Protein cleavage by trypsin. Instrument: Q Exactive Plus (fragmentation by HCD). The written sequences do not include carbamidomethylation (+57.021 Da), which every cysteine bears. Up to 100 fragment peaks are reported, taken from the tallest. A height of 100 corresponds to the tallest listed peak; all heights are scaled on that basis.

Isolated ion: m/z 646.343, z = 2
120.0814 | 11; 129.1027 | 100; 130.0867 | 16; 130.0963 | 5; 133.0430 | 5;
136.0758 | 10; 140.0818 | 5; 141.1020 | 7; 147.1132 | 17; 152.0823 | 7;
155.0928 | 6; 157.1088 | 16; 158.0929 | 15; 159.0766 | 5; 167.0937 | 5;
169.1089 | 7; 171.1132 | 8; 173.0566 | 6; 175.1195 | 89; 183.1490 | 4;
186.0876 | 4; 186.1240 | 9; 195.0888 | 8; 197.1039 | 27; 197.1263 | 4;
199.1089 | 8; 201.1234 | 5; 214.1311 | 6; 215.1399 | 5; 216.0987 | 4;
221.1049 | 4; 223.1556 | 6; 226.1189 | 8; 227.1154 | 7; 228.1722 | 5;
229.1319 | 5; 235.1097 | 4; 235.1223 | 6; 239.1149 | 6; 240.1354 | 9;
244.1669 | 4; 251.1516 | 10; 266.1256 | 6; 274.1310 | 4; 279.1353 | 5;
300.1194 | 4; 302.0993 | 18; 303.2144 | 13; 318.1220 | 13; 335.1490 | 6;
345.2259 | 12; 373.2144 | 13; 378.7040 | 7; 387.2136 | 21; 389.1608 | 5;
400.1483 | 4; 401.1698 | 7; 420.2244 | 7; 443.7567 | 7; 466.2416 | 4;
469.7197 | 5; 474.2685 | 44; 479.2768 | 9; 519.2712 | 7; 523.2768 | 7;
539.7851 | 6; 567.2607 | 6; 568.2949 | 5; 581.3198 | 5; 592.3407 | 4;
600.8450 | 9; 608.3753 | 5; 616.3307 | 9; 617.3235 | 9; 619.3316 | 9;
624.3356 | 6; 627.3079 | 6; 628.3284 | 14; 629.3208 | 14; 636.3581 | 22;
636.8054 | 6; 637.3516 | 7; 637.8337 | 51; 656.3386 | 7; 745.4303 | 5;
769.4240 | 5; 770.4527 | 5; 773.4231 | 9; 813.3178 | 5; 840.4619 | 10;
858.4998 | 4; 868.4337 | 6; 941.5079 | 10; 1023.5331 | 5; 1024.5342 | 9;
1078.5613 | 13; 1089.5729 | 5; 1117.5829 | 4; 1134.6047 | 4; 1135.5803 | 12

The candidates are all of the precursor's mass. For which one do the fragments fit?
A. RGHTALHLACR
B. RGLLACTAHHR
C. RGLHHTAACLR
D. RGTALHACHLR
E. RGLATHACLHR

Answer: A (RGHTALHLACR).

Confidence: 99%
Peak labels:
* 133.0430 = imm(C(cam))
* 157.1088 = y1-H2O
* 158.0929 = y1-NH3
* 175.1195 = y1
* 197.1039 = b2-NH3
* 214.1311 = b2
* 318.1220 = y2-NH3
* 335.1490 = y2
* 378.7040 = b7-NH3++
* 387.2136 = b7++
* 389.1608 = y3-NH3
* 443.7567 = b8++
* 479.2768 = b9++
* 519.2712 = y4
* 523.2768 = b5
* 539.7851 = y9++
* 568.2949 = y10++
* 619.3316 = b6-NH3
* 636.3581 = b6
* 637.3516 = p-H2O++
* 637.8337 = p-NH3++
* 656.3386 = y5
* 745.4303 = a7
* 769.4240 = y6
* 773.4231 = b7
* 840.4619 = y7
* 941.5079 = y8
* 1078.5613 = y9
* 1089.5729 = a10
* 1117.5829 = b10
* 1135.5803 = y10